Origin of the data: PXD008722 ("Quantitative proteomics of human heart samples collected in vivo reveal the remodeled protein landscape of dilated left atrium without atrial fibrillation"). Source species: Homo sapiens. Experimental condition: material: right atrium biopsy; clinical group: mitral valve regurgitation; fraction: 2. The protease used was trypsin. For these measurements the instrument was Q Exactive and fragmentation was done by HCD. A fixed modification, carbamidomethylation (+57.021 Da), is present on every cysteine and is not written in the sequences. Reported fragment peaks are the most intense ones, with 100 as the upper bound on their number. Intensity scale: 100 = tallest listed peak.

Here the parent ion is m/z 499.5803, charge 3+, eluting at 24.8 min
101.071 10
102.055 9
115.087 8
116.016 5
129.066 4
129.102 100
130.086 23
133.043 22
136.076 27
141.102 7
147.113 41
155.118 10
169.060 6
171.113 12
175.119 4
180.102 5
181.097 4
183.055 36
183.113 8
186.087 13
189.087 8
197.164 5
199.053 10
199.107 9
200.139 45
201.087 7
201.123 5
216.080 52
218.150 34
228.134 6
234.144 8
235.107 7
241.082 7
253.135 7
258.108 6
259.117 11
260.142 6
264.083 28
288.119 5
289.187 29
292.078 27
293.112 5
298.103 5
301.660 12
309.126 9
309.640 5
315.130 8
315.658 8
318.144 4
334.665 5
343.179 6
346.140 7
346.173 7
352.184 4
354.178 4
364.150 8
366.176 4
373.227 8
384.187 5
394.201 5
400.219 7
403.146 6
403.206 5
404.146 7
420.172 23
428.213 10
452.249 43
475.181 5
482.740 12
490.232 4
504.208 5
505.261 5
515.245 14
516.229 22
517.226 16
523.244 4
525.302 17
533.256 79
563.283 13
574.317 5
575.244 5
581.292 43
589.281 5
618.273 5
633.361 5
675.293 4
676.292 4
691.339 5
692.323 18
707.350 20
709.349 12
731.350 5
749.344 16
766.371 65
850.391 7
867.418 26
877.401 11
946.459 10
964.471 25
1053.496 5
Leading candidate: CMKIPTGQEYAAK (99%)
Modifications: only the fixed ones
Calculated mass: 1495.7163 Da
Precursor mass error: +1.8 ppm
Backbone bonds with an ion: 11 of 12
Source protein: Calcium/calmodulin-dependent protein kinase type II subunit delta (CAMK2D, Q13557)
Neutral mass: 1495.719 Da
Residues whose order the peaks leave open: C1-M2
Ion assignments: 101.071 = immonium Q, 102.055 = immonium E, 129.102 = y1-18, 130.086 = y1-17, 133.043 = a1, 136.076 = immonium Y, 147.113 = y1, 171.113 = int(PT-28), 181.097 = int(PT-18), 186.087 = int(GQ), 199.107 = int(PT), 200.139 = y2-18, 201.123 = y2-17, 218.150 = y2, 235.107 = int(YA), 258.108 = int(QE), 260.142 = int(MK), 264.083 = a2, 289.187 = y3, 292.078 = b2, 293.112 = int(EY), 315.130 = int(GQE), 315.658 = b5^2, 346.140 = int(EYA-18), 346.173 = y6-18^2, 364.150 = int(EYA), 373.227 = int(MKI), 384.187 = int(PTGQ), 403.146 = b3-17, 420.172 = b3, 452.249 = y4, 482.740 = y9^2, 505.261 = a4, 515.245 = b4-18, 516.229 = b4-17, 523.244 = b9^2, 533.256 = b4, 563.283 = y5-18, 581.292 = y5, 676.292 = int(PTGQEY), 691.339 = y6-18, 692.323 = y6-17, 709.349 = y6, 731.350 = b6, 749.344 = y7-17, 766.371 = y7, 850.391 = y8-17, 867.418 = y8, 946.459 = y9-18, 964.471 = y9